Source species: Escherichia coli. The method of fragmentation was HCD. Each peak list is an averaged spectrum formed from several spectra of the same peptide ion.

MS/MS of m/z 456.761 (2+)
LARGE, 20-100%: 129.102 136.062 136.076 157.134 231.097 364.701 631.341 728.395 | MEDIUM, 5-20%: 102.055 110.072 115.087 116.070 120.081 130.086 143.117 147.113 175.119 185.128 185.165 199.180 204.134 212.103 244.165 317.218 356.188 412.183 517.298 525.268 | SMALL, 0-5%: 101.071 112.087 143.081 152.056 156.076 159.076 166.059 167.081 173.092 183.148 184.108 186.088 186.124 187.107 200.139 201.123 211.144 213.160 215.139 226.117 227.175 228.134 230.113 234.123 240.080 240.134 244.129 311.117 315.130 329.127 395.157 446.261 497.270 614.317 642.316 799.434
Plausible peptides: {"LAPNAEIGK": "99%"}
Modified residues: none
Formula: C40H69N11O13
Calculated monoisotopic mass: 911.5076 Da
Explained intensity: 48%
Bonds covered: 8 of 8
Protein's organism: Escherichia coli
Peaks accounted for: 364.701 is y7^2+, 129.102 is y1-18, 157.134 is a2, 631.341 is y6, 728.395 is y7, 185.128 is b2, 412.183 is internal-PNAE, 147.113 is y1, 517.298 is y5, 204.134 is y2, 130.086 is y1-17, 317.218 is y3, 356.188 is y7-17^2+, 102.055 is Imm-E, 525.268 is internal-PNAEI, 614.317 is y6-17, 315.130 is internal-NAE, 446.261 is y4, 186.124 is y2-18, 799.434 is y8, 187.107 is y2-17